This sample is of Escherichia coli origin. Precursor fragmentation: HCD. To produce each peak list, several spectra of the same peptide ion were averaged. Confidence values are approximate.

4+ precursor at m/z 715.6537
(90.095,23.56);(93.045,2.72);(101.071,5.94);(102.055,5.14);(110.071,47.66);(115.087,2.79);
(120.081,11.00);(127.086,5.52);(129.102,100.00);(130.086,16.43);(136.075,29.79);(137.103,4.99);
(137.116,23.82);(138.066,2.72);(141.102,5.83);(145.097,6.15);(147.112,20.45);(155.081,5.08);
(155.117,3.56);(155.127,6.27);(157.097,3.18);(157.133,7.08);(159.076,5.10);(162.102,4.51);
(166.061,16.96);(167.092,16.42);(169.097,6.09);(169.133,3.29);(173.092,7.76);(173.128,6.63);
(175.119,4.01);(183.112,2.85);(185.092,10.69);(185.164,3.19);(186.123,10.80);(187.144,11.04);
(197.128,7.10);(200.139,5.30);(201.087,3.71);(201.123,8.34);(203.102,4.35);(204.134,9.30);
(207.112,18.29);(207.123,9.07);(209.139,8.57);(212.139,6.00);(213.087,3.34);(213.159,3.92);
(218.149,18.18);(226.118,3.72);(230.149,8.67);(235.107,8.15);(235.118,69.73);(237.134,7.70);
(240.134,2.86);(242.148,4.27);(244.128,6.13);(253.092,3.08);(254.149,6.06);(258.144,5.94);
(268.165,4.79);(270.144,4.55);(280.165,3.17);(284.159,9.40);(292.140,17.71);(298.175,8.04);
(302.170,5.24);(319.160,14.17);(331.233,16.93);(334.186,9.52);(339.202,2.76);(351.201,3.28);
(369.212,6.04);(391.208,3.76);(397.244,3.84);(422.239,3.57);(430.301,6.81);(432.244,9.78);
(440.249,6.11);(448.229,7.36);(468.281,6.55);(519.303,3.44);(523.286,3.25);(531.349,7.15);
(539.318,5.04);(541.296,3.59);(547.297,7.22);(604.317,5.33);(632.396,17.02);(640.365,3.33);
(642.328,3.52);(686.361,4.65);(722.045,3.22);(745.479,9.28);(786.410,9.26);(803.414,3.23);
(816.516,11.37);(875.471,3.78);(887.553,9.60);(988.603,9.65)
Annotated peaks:
  129.10 y1-H2O
  235.12 b2
  110.07 imm H
  147.11 y1
  218.15 y2
  632.40 y6
  331.23 y3
  130.09 y1-NH3
  816.52 y8
  432.24 internal-HGK(+8)T
  988.60 y10
  887.55 y9
  334.19 b3
  284.16 internal-TTV-H2O
  745.48 y7
  207.12 a2
  201.12 y2-NH3
  448.23 b4
  547.30 b5
  531.35 y5
  430.30 y4
  244.13 internal-TAA
  258.14 internal-VGT
  604.32 b6
  200.14 y2-H2O
  302.17 internal-TTV
  875.47 b9
  226.12 internal-TAA-H2O
  519.30 a5
  240.13 internal-VGT-H2O
Peptide call: PHVNVGTIGHVDHGK(+8)TTLTAAITTVLAK - 0.99
Modified residues: a heavy SILAC label on K15 | Theoretical neutral mass: 2858.5858 Da | Matched intensity: 48% | Residues whose order the peaks leave open: P1-H2, T7-G9, H10-L18